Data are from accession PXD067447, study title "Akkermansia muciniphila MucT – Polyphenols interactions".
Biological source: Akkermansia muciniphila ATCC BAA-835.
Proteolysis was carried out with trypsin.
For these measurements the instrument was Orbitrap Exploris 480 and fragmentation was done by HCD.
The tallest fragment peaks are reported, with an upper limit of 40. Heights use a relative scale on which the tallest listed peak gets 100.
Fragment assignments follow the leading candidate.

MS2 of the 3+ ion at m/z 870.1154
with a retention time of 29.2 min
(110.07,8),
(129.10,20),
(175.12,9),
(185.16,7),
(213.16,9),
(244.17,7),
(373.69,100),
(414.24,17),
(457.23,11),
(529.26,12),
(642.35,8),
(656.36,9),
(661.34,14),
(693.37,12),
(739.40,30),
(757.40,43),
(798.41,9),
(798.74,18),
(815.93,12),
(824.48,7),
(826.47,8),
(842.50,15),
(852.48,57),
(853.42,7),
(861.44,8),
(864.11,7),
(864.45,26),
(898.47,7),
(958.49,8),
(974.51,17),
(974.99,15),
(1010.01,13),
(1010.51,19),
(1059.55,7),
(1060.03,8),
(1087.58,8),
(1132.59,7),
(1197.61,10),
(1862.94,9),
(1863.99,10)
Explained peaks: y1 175.12, y6 2+ 373.69, y17 2+ 974.51, b5 661.34, parent-H2O 3+ 864.11, parent-NH3 3+ 864.45
Rank 1: RNKFDVPATVLTIEYDPNRTCR [toss-up]